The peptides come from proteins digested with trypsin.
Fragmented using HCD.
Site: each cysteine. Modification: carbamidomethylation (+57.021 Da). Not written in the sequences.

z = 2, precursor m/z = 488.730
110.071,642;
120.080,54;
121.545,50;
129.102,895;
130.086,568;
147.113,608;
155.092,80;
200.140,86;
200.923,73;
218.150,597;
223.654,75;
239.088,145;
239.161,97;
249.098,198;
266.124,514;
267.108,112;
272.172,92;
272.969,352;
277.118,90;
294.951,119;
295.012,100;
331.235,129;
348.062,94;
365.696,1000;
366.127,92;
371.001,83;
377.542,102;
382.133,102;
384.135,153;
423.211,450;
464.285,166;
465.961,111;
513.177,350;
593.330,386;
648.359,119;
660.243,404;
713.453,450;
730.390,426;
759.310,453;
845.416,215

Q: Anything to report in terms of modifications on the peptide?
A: None.

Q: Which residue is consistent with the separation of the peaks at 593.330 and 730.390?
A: A gap of 137.060 fits histidine (H), residue mass 137.059.

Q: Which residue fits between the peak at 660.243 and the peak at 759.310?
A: The step is 99.067; valine (V) has residue mass 99.068 and matches it.

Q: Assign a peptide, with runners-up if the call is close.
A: MDHEFVAK
Reliability: high

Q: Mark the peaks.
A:
mz,ion
110.07,imm H
120.08,imm F
129.10,y1-H2O
130.09,y1-NH3
147.11,y1
200.14,y2-H2O
218.15,y2
249.10,int. HE-H2O
267.11,int. HE
277.12,int. EF
365.70,y6^2
366.13,b3-H2O
382.13,int. DHE
384.14,b3
423.21,y7^2
464.29,y4
513.18,b4
593.33,y5
660.24,b5
730.39,y6
759.31,b6
845.42,y7

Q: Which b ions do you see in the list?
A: b3, b4, b5 and b6.

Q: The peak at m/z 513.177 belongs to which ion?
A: For m/z 513.177, the assignment is b4: the first 4 residues (MDHE), charge 1+.

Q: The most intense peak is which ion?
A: Assignment for m/z 365.696: y6^2, i.e. the last 6 residues (HEFVAK), charge 2+.

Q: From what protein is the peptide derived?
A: Mediator of RNA polymerase II transcription subunit 18 (MED18, Q9BUE0), residues 125 to 132.